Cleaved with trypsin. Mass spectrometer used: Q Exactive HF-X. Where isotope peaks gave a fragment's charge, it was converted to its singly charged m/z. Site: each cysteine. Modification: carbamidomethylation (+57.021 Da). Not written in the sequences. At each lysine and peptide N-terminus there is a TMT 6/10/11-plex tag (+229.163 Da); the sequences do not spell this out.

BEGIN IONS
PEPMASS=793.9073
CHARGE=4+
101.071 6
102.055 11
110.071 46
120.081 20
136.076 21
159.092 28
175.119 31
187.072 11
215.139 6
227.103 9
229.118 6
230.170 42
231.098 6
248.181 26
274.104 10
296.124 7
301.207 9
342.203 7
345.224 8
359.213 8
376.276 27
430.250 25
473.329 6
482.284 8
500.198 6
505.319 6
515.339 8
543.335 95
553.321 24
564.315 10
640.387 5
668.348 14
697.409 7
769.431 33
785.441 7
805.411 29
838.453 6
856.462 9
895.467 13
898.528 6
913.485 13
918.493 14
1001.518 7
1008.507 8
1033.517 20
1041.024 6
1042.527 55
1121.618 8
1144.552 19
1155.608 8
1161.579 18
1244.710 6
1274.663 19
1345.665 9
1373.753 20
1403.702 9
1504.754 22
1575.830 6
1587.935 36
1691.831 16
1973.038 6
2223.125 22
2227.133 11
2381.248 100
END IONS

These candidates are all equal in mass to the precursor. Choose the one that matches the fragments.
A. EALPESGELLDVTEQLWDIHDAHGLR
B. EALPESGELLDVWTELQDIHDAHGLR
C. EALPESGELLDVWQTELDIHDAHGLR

The peptide is EALPESGELLDVWTELQDIHDAHGLR (B).

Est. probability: 99%
Peak labels:
101.071  immonium Q
102.055  immonium E
110.071  immonium H
159.092  immonium W
175.119  y1
187.072  internal-GE
227.103  internal-PE
229.118  internal-LD
230.170  cleaved tag
231.098  internal-TE
274.104  internal-ESG
342.203  internal-LLD
345.224  y3
359.213  b1
430.250  b2
482.284  y4
500.198  internal-PESGE
515.339  a3
543.335  b3
553.321  y5
640.387  b4
668.348  y6
769.431  b5
805.411  y7
838.453  b6-18
856.462  b6
913.485  b7
918.493  y8
1033.517  y9
1042.527  b8
1144.552  y10-17
1155.608  b9
1161.579  y10
1274.663  y11
1403.702  y12
1504.754  y13